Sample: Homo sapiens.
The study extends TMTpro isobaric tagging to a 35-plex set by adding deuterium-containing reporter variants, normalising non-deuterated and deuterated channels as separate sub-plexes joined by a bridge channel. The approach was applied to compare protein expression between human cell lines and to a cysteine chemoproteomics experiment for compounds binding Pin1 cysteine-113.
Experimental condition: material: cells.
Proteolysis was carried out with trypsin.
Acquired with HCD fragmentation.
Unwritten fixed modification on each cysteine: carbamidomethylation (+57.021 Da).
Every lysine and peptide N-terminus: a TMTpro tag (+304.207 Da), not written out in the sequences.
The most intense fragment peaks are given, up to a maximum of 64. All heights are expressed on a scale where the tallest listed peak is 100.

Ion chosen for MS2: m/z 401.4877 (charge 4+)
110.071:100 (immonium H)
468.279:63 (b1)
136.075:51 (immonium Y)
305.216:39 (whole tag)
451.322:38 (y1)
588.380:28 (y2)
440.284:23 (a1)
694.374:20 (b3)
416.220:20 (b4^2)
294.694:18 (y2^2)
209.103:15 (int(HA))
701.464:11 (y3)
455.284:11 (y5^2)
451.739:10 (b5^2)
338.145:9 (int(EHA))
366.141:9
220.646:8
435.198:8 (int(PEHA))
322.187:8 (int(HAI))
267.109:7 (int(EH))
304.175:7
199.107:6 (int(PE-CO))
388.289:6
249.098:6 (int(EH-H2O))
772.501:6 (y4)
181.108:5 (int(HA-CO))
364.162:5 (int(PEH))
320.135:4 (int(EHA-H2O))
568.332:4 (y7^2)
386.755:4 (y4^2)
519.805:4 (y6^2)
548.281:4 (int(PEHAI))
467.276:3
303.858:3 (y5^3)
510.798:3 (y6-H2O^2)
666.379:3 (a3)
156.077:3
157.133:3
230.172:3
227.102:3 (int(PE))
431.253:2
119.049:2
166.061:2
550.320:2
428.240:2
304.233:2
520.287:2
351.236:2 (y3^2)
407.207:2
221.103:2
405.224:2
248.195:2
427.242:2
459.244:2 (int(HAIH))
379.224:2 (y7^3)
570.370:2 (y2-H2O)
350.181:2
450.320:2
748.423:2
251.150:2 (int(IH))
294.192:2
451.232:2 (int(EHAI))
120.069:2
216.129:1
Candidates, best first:
1) YPEHAIHK, probability 0.99
Modified residues: only the fixed ones
Chemical formula: C62[13C]14H117N15[15N]4O18
Precursor mass error: +2.6 ppm
Matched intensity: 88%
Bond coverage: 7 of 7
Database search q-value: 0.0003
Neutral mass: 1601.922 Da
Order taken from the database: none